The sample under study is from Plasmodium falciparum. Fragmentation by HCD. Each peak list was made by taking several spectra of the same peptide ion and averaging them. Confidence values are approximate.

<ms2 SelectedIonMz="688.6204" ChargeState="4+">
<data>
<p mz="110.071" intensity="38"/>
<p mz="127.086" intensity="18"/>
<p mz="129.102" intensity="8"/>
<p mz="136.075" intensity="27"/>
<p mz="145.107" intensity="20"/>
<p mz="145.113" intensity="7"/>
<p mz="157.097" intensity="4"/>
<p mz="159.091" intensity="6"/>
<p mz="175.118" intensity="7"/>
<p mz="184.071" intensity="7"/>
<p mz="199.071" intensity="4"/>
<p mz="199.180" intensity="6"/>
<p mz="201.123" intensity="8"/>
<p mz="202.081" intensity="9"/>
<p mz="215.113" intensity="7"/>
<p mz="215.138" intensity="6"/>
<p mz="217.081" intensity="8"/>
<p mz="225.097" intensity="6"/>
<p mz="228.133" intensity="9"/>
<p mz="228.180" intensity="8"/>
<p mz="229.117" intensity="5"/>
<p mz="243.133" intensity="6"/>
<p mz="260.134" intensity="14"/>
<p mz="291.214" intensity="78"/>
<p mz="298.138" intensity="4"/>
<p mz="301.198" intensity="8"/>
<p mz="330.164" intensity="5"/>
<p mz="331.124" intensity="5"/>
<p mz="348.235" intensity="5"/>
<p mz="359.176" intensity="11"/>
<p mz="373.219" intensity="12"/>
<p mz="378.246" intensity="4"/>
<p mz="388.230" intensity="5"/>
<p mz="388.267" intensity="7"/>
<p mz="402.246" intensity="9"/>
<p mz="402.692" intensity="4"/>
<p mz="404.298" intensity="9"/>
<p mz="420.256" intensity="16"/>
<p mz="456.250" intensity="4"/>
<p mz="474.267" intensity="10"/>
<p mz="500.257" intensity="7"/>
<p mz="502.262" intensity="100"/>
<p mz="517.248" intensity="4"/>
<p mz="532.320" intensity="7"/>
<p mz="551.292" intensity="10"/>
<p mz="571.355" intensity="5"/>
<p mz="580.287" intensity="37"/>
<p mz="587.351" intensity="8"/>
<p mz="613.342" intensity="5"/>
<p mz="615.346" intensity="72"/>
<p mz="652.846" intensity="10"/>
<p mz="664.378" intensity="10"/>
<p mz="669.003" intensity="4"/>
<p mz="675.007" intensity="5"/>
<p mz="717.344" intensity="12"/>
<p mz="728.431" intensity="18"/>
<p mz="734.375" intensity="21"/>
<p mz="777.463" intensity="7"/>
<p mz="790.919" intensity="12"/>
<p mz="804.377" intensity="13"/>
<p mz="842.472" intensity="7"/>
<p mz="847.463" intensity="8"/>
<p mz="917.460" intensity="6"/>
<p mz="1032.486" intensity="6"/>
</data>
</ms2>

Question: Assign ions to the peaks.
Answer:
- immonium H, 110.071
- immonium Y, 136.075
- tag ion, 145.107
- int(NS-18), 184.071
- int(SE-18), 199.071
- int(IS), 201.123
- int(NS), 202.081
- int(LE-28), 215.138
- int(SE), 217.081
- int(SH), 225.097
- int(IN), 228.133
- int(DI), 229.117
- int(LE), 243.133
- b1, 260.134
- y1, 291.214
- int(SEL), 330.164
- int(NSE), 331.124
- y4^2, 359.176
- b2, 373.219
- int(K(itraq4)D), 388.230
- y2-18, 402.246
- y5^2, 402.692
- y2, 420.256
- a3, 474.267
- b3, 502.262
- int(YK(itraq4)D), 551.292
- y3, 580.287
- a4, 587.351
- b4, 615.346
- y8^2, 652.846
- int(IYK(itraq4)D), 664.378
- y4, 717.344
- b5, 728.431
- y9^2, 734.375
- y10^2, 790.919
- y5, 804.377
- b6, 842.472
- y11^2, 847.463
- y6, 917.460
- y7, 1032.486

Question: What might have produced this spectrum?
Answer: (itraq4)-DLEIINSELIYK(itraq4)DISHC(cam)EK(itraq4) [secure, 99%]

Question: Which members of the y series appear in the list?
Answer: y1, y2, y3, y4, y5, y6, y7, y8, y9, y10 and y11.

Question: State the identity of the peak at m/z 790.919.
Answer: The signal at m/z 790.919 corresponds to y10^2, namely the last 10 residues (IYKDISHCEK), charge 2+.

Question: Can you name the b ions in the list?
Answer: b1, b2, b3, b4, b5 and b6.